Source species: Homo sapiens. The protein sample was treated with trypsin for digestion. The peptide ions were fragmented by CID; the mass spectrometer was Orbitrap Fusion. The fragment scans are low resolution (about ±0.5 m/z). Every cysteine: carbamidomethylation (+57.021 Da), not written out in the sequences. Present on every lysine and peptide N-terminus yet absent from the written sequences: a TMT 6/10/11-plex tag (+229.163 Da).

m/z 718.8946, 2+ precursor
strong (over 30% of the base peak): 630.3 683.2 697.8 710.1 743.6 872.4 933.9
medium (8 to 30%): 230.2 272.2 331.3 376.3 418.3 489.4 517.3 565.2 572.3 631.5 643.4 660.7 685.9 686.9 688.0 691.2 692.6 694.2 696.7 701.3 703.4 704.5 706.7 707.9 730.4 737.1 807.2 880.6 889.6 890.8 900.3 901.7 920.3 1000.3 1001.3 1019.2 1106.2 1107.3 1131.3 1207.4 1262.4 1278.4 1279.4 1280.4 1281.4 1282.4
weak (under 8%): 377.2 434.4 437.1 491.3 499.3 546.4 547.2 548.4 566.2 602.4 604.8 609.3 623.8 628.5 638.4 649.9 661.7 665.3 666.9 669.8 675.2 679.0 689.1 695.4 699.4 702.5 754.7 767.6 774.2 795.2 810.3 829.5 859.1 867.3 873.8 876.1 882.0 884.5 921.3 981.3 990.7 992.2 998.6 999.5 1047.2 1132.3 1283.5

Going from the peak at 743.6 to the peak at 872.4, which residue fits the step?
Measured gap 128.8 versus residue mass 129.0: a match to glutamate (E).

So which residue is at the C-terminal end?
R, arginine.

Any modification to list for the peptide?
No, nothing to report.

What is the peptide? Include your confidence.
TSVLLEQMMR
Assignment confidence: 99%

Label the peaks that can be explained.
{"b1": 331.3, "b2": 418.3, "y3": 437.1, "a3": 489.4, "b3-H2O": 499.3, "b3": 517.3, "y4": 565.2, "y4 13C": 566.2, "b4": 630.3, "y5": 694.2, "p-H2O++": 710.1, "b5": 743.6, "y6": 807.2, "b6": 872.4, "y7": 920.3, "y7 13C": 921.3, "b7": 1000.3, "b7 13C": 1001.3, "y8": 1019.2, "y9": 1106.2, "y9 13C": 1107.3, "b9": 1262.4}

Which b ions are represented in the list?
b1, b2, b3, b4, b5, b6, b7 and b9.

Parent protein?
Regulator of nonsense transcripts 2 (UPF2, Q9HAU5), residues 724 to 733.